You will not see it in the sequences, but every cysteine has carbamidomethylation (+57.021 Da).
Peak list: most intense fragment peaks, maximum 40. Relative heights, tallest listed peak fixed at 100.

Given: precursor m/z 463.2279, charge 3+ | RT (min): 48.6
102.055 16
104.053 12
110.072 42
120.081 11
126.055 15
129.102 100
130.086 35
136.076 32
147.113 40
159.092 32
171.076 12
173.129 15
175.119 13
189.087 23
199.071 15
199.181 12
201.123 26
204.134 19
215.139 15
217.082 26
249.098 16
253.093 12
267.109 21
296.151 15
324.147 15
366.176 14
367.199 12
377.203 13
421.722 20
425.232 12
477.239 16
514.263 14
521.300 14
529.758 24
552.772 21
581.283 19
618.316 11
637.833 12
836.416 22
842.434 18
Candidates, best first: {"VEHWPKEDYGK": 0.90, "ESLSESQLHTEK": 0.05}
Different peptides fit this precursor.
PTMs: none | Elemental formula: C64H90N16O19 | Calculated monoisotopic mass: 1386.6568 Da | Share of listed intensity explained: 47% | Protein: Gelsolin-like domain-containing protein (NEMVEDRAFT_v1g98476, A7RZ88) | Organism: Nematostella vectensis | Neutral mass: 1386.662 Da
Peak labels (top candidate):
y1+: 147.113
y2+: 204.134
y3+: 367.199
y7+: 836.416
b3+: 366.176
y1-H2O+: 129.102
y1-NH3+: 130.086
a2+: 201.123
imm. E: 102.055
imm. H: 110.072
imm. Y: 136.076
imm. W: 159.092

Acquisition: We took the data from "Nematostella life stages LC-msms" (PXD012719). The sample originates from Nematostella vectensis. The peptides result from digestion with trypsin. The fragmentation method was HCD, and the measurements were made on Q Exactive.